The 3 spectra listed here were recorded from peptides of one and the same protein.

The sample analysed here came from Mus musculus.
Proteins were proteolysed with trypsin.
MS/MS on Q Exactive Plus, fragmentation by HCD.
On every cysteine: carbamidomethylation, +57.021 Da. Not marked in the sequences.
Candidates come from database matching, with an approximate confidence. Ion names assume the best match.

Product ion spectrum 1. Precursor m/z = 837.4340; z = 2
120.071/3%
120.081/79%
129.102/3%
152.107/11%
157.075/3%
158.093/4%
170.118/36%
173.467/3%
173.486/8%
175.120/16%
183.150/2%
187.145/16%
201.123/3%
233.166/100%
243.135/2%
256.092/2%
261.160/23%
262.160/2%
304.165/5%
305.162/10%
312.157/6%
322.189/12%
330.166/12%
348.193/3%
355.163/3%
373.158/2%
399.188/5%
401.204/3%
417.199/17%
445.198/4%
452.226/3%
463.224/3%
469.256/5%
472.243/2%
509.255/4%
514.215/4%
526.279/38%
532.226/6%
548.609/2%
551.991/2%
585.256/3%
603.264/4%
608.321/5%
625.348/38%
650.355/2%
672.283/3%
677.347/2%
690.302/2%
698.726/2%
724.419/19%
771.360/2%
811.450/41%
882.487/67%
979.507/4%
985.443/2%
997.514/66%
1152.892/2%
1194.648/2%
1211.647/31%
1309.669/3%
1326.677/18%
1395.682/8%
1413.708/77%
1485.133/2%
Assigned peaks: {"y1 +R": 175.120, "y2 +F": 322.189, "y3 +F": 469.256, "y4 +G": 526.279, "y5 +V": 625.348, "y6 +V": 724.419, "y7 +S": 811.450, "y8 +A": 882.487, "y9 +D": 997.514, "y10 +K[hydroxyisobutyryl]": 1211.647, "y11 +D": 1326.677, "y12 +S": 1413.708, "b2 +FI": 261.160, "b3 +S": 348.193, "b4 +D": 463.224, "b5 +K[hydroxyisobutyryl]": 677.347, "y1-NH3": 158.093, "y2-NH3": 305.162, "y3-NH3": 452.226, "y4-NH3": 509.255, "y5-NH3": 608.321, "y9-H2O": 979.507, "a2": 233.166, "IS internal": 201.123, "VGF internal": 304.165, "DK[hydroxyisobutyryl] internal": 330.166, "SDK[hydroxyisobutyryl]-H2O internal": 399.188, "K[hydroxyisobutyryl]DA internal": 401.204, "SDK[hydroxyisobutyryl] internal": 417.199, "DK[hydroxyisobutyryl]D internal": 445.198, "SDK[hydroxyisobutyryl]D internal": 532.226, "Imm-F": 120.081}
Match: FISDK[hydroxyisobutyryl]DASVVGFFR, probability 0.90

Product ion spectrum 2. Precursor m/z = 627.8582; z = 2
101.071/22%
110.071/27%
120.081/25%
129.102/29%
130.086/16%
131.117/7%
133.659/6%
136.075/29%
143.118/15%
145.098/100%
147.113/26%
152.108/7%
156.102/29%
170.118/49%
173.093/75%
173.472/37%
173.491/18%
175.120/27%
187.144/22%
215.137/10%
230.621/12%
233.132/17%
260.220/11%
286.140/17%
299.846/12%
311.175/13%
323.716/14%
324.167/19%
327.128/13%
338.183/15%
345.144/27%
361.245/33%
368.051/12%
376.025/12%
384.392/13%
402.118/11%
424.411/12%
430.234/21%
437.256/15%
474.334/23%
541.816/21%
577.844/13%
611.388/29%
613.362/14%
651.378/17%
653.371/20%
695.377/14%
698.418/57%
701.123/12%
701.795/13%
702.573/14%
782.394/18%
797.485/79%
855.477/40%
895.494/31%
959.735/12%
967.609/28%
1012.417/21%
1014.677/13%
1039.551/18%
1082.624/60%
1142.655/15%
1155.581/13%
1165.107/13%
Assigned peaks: {"y1 +K": 147.113, "y2 +K[hydroxyisobutyryl]": 361.245, "y3 +L": 474.334, "y4 +H": 611.388, "y5 +S": 698.418, "y6 +V": 797.485, "y8 +GI": 967.609, "y9 +D": 1082.624, "y9^2+": 541.816, "b2 +TA": 173.093, "b4 +DG": 345.144, "y1-H2O": 129.102, "y1-NH3": 130.086, "b4-H2O": 327.128, "a2": 145.098, "DGI internal": 286.140, "VSH internal": 324.167, "SHL internal": 338.183, "Imm-H": 110.071}
Match: TADGIVSHLK[hydroxyisobutyryl]K, probability 0.90

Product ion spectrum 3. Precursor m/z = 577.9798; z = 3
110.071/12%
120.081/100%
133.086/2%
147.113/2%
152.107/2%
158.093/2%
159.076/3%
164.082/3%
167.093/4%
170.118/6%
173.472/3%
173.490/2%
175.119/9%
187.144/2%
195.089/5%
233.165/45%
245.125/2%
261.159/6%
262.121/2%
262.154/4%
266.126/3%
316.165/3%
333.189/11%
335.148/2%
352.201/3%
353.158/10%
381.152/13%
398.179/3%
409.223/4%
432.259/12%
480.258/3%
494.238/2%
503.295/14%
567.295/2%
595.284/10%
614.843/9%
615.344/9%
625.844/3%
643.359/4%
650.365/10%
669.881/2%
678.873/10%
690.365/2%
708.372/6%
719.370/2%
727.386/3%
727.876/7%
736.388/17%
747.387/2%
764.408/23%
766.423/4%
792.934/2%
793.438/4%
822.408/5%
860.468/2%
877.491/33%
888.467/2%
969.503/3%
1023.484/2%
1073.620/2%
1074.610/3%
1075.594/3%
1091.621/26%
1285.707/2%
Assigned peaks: {"y1 +R": 175.119, "y2 +S": 262.154, "y3 +A": 333.189, "y4 +V": 432.259, "y5 +A": 503.295, "y6 +F": 650.365, "y7 +N": 764.408, "y8 +L": 877.491, "y9 +K[hydroxyisobutyryl]": 1091.621, "y10^2+ +H": 614.843, "y11 +G": 1285.707, "y11^2+": 643.359, "y12^2+ +A": 678.873, "y13^2+ +D": 736.388, "y14^2+ +L": 792.934, "b2 +FL": 261.159, "y1-NH3": 158.093, "y2-NH3": 245.125, "y3-NH3": 316.165, "y7-NH3": 747.387, "y8-NH3": 860.468, "y9-H2O": 1073.620, "y9-NH3": 1074.610, "y13-NH3^2+": 727.876, "b13-NH3^2+": 727.386, "a2": 233.165, "AS internal": 159.076, "GH-CO internal": 167.093, "GH internal": 195.089, "NF internal": 262.121, "AGH internal": 266.126, "HK[hydroxyisobutyryl] internal": 352.201, "DAGH internal": 381.152, "GHK[hydroxyisobutyryl] internal": 409.223, "AGHK[hydroxyisobutyryl] internal": 480.258, "Imm-H": 110.071, "Imm-F": 120.081, "y10^2+ iso1": 615.344, "y14^2+ iso1": 793.438}
Match: FLDAGHK[hydroxyisobutyryl]LNFAVASR, probability 0.90

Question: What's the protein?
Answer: Protein disulfide-isomerase A3 (Pdia3, P27773).

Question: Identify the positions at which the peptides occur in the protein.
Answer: TADGIVSHLKK (120-130), FISDKDASVVGFFR (148-161), FLDAGHKLNFAVASR (290-304).

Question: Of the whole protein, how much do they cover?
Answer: A total of 40 of 505 residues (8%).